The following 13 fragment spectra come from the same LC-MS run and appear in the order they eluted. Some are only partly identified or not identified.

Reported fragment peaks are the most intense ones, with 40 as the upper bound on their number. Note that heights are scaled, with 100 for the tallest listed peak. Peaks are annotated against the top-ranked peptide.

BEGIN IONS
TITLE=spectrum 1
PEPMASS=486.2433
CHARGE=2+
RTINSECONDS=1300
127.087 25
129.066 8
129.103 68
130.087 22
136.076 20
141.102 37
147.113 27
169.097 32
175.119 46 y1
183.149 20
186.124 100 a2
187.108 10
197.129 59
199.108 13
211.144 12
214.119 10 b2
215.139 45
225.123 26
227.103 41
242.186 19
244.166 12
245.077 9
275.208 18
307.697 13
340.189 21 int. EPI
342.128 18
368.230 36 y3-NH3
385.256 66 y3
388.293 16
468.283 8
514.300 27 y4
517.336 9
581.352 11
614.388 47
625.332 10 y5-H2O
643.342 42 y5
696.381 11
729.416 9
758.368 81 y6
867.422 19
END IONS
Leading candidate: NVDEEPIR
Certainty: very strong, 99%
Mods: none
Organism: Proteus mirabilis

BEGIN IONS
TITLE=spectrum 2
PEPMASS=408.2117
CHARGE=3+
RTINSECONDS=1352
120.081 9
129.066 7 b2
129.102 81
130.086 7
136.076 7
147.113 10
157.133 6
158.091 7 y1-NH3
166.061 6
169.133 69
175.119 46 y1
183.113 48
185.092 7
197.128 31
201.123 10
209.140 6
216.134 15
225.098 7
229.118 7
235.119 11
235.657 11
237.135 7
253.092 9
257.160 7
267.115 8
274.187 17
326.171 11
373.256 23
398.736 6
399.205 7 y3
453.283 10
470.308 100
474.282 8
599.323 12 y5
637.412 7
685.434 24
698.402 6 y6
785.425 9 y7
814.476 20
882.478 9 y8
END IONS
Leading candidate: AGDPPSVSLSHR
Certainty: strong, 90%
Mods: none
Organism: Proteus mirabilis

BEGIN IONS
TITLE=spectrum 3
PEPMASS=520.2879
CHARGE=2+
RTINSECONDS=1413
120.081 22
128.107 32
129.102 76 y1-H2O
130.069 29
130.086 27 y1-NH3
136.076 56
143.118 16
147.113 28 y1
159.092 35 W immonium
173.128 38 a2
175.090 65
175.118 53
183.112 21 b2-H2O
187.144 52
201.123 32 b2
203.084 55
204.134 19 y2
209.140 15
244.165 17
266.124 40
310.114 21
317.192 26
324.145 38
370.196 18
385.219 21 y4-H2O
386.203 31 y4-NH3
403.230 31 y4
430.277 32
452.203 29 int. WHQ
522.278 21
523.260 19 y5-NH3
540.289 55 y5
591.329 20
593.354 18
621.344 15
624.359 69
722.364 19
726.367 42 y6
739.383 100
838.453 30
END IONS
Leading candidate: VTIWHQAGK
Certainty: very strong, 99%
Mods: none
Organism: Proteus mirabilis

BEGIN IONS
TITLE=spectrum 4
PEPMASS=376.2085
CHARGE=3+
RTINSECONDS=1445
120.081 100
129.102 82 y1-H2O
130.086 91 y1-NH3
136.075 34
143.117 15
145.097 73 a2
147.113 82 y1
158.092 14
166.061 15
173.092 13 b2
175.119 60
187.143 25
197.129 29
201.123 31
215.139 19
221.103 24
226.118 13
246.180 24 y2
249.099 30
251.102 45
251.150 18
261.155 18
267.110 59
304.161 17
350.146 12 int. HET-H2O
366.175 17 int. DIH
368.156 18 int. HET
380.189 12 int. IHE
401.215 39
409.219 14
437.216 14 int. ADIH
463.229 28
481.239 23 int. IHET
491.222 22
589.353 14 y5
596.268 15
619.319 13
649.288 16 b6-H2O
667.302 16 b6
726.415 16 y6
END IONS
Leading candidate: TADIHETLVK
Certainty: very strong, 99%
Mods: none
Organism: Proteus mirabilis

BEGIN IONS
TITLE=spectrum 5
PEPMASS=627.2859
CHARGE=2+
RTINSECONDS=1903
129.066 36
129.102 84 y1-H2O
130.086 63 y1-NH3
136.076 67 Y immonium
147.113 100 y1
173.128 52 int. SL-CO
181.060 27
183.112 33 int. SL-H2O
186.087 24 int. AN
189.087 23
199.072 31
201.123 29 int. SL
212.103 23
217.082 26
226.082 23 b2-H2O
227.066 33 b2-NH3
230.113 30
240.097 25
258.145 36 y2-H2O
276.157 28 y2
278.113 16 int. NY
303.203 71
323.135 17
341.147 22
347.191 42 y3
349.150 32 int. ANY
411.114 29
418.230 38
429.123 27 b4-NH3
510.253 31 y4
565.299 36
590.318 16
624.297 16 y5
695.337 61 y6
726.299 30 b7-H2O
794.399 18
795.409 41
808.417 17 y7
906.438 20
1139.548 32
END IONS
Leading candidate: QDDSLANYAEK
Certainty: very strong, 99%
Mods: none
Organism: Proteus mirabilis

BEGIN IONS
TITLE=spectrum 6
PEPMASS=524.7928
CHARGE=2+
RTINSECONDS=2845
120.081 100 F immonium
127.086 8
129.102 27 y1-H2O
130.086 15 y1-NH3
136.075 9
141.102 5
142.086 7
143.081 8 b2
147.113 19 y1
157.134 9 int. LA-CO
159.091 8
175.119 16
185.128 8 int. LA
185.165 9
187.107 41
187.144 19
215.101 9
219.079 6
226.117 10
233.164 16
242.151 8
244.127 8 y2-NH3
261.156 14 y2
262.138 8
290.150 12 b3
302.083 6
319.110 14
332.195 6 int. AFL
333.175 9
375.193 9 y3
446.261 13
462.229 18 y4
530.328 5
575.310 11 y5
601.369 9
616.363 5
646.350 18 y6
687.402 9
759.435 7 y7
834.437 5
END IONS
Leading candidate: AAFLAISNNK
Certainty: very strong, 99%
Mods: none
Organism: Proteus mirabilis
Probable co-eluting peptide: DVM[Oxidation]AAVLADK/2 at m/z 524.77, with 215.101: b2, 262.138: y2, 333.175: y3, 446.261: y4, 616.363: y6, 687.402: y7, 834.437: y8

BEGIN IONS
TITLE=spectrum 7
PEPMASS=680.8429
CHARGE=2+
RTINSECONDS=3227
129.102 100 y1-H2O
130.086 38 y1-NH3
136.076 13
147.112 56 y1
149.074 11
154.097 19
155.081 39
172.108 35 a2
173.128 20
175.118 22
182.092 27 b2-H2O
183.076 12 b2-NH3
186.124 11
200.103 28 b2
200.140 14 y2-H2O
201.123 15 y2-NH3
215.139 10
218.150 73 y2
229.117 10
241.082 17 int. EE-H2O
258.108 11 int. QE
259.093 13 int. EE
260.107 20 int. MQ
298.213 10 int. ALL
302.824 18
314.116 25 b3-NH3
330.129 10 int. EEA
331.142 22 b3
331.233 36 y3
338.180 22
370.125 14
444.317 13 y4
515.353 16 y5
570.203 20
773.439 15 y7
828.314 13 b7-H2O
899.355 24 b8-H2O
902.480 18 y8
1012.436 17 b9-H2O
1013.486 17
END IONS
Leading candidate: QAMQEEEALLAK
Certainty: very strong, 99%
Mods: none
Organism: Proteus mirabilis

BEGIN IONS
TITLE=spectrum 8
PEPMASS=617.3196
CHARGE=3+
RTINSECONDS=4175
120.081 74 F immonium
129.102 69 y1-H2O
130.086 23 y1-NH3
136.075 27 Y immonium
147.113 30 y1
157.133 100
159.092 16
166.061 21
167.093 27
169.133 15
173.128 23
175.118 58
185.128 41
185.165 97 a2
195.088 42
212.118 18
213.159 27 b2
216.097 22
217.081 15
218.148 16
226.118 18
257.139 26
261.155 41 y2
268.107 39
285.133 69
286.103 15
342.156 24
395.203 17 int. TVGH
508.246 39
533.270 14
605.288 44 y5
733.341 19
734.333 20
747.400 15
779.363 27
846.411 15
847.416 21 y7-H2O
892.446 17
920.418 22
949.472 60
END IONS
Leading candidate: VLTVGHYSQFISQENK
Certainty: strong, 90%
Mods: none
Organism: Proteus mirabilis

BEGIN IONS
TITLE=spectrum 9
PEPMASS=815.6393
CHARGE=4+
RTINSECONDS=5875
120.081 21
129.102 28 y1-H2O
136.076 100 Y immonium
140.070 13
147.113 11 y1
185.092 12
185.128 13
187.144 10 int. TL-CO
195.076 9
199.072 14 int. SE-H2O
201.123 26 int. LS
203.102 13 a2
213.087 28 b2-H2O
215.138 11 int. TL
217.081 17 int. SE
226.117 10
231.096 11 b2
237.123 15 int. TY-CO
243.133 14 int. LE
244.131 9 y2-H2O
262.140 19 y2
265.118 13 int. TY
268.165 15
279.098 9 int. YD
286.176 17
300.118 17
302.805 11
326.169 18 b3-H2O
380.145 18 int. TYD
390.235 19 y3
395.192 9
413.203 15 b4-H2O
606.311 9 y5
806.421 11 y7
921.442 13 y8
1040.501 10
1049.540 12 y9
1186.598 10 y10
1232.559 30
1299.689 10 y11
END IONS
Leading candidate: ETLSETYDLEYGTDTLEIHKDSITDKDK
Certainty: strong, 90%
Mods: none
Organism: Proteus mirabilis

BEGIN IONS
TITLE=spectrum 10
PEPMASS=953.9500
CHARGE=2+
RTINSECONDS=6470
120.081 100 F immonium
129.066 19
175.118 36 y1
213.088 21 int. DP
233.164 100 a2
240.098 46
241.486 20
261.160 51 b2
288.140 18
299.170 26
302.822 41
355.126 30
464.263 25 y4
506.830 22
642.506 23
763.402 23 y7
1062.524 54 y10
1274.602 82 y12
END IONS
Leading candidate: FIEQDPDGQNGLEAAFR
Certainty: strong, 90%
Mods: none
Organism: Proteus mirabilis

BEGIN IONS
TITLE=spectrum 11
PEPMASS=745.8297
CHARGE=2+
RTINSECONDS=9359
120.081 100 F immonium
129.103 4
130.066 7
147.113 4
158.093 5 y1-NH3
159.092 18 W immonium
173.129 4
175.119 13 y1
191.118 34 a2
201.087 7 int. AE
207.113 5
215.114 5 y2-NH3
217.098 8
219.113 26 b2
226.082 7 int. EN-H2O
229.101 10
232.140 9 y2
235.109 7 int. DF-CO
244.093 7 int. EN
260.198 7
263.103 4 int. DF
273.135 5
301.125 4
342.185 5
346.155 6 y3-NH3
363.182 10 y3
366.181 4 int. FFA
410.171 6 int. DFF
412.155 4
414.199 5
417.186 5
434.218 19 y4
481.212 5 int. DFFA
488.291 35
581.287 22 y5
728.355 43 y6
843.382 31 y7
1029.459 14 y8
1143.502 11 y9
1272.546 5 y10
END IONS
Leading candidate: FAENWDFFAMGR
Certainty: very strong, 99%
Mods: none
Organism: Proteus mirabilis

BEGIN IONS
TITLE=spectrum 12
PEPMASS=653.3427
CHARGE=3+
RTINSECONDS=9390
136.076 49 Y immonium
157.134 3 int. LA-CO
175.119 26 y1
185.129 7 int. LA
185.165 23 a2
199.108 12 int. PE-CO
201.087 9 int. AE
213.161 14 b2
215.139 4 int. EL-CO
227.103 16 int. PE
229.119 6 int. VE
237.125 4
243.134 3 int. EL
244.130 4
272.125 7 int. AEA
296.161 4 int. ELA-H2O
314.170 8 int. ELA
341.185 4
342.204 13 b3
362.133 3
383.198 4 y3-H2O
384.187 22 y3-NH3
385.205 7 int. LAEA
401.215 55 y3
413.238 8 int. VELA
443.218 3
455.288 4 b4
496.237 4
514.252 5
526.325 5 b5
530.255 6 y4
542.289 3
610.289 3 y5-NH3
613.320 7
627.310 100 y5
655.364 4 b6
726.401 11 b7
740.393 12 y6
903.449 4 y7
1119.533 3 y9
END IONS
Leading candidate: IVELAEALDTYIPEPER
Certainty: very strong, 99%
Mods: none
Organism: Proteus mirabilis

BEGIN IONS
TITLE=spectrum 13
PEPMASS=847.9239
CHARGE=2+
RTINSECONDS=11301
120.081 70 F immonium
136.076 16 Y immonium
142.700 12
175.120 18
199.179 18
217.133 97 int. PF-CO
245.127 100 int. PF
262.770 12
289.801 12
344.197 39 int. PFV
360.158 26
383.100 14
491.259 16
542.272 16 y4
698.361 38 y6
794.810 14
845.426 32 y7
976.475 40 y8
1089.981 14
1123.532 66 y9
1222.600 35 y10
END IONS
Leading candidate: LDPFVFMFGVGYRF
Certainty: moderate, 75%
Close rivals: IDPFVFMFGVGYRF (very weak, 15%)
Mass alone cannot separate the I and L versions.

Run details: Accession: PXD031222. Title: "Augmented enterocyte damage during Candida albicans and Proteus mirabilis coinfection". The study's record names Candida albicans and Proteus mirabilis HI4320. Sample details: strain: HI4320; medium: KBM cell culture medium; treatment: none (unconditioned medium); time: 5 h. Cleaved with trypsin. Instrument | Q Exactive HF.